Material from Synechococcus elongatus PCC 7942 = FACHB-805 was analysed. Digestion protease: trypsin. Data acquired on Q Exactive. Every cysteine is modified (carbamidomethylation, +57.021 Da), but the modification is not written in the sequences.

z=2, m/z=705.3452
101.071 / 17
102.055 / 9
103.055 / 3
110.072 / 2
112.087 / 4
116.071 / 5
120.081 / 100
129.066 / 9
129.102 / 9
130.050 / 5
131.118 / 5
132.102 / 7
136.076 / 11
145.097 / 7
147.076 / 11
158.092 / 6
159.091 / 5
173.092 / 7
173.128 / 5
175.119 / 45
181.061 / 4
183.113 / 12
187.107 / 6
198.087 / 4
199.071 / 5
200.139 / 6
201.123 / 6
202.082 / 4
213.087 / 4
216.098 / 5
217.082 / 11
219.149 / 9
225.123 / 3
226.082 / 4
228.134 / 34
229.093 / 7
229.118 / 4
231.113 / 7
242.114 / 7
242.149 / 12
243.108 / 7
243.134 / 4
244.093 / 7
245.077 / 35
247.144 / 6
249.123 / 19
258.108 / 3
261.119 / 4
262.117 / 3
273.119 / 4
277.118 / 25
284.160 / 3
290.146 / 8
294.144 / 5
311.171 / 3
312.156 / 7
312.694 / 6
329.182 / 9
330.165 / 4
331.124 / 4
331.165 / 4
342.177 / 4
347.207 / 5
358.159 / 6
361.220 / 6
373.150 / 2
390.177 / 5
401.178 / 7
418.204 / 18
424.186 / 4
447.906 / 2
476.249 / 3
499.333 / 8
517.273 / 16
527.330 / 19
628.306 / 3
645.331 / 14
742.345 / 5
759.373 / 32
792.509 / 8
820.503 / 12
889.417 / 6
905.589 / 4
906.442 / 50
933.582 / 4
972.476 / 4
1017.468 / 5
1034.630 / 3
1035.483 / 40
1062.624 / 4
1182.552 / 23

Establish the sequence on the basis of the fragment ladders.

Neutral mass 1408.676 Da (precursor m/z 705.3452, 2+).

y ions: C-terminus first, starting mass water plus a proton (19.018):
y1 175.119: +156.101 = R
y2 290.146: +115.027 = D
y3 418.204: +128.058 = Q
y4 517.273: +99.069 = V
y5 645.331: +128.058 = Q
y6 759.373: +114.042 = N
y7 906.442: +147.069 = F
y8 1035.483: +129.041 = E
y9 1182.552: +147.069 = F
MH+ - last y ion: 227.13 = a gap that fits A + R, or L/I + N, or Q + V (order open)

b series, N-terminal residue first, counted from a proton (1.007):
b? 129.066: +128.059 = a gap that fits Q, or A + G (order open)
b? 228.134: +99.068 = V

Sequence with mass gaps: [gap 128.059]VFEFNQVQDR.

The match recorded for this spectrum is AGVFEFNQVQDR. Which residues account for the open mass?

AG weighs 128.059, for the gap of 128.059.
Total: 1408.674 Da calculated, 1408.676 Da from the precursor.

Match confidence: 99%
Identified fragments: 175.119 -> y1, 290.146 -> y2, 418.204 -> y3, 517.273 -> y4, 645.331 -> y5, 759.373 -> y6, 906.442 -> y7, 1035.483 -> y8, 1182.552 -> y9, 129.066 -> b2, 228.134 -> b3, 158.092 -> y1-17, 273.119 -> y2-17, 401.178 -> y3-17, 628.306 -> y5-17, 742.345 -> y6-17, 889.417 -> y7-17, 1017.468 -> y8-18, 101.071 -> a2, 200.139 -> a3, 216.098 -> internal QD-28, 219.149 -> internal VF-28, 243.108 -> internal NQ, 244.093 -> internal QD, 247.144 -> internal VF, 249.123 -> internal FE-28, 262.117 -> internal FN, 277.118 -> internal FE, 342.177 -> internal NQV, 390.177 -> internal FNQ, 424.186 -> internal FEF, 102.055 -> E immonium, 112.087 -> R-17 immonium, 120.081 -> F immonium